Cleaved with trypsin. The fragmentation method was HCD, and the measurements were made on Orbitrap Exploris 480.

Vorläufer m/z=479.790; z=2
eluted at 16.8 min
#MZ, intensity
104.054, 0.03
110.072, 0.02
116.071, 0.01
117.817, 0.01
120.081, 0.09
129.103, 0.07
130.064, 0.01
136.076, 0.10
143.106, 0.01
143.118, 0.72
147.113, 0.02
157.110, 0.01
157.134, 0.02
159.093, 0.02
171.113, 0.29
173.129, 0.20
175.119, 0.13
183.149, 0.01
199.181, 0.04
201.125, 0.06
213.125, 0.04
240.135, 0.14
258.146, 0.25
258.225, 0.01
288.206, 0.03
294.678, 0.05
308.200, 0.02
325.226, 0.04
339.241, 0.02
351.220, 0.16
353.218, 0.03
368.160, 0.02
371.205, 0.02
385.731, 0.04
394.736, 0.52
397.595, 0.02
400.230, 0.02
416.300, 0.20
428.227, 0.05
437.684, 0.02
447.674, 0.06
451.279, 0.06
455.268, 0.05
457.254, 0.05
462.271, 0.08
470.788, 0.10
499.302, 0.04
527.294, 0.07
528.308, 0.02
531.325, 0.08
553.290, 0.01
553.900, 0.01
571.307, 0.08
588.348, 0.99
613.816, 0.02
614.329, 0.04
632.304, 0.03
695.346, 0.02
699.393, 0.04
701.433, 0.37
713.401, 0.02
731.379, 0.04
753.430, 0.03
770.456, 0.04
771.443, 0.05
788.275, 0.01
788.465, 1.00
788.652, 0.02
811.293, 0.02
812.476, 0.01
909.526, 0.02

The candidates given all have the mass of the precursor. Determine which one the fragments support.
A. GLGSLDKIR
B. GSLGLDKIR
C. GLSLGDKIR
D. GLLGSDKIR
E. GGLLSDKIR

The answer is C.

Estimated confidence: 99%
Explained peaks: 143.118 is a2, 157.110 is y1-H2O, 171.113 is b2, 173.129 is int(LS-CO), 175.119 is y1, 201.125 is int(LS), 240.135 is b3-H2O, 258.146 is b3, 288.206 is y2, 294.678 is y5++, 351.220 is y6++, 353.218 is b4-H2O, 385.731 is y7-H2O++, 394.736 is y7++, 416.300 is y3, 451.279 is y8++, 470.788 is precursor-H2O++, 531.325 is y4, 588.348 is y5, 701.433 is y6, 770.456 is y7-H2O, 771.443 is y7-NH3, 788.465 is y7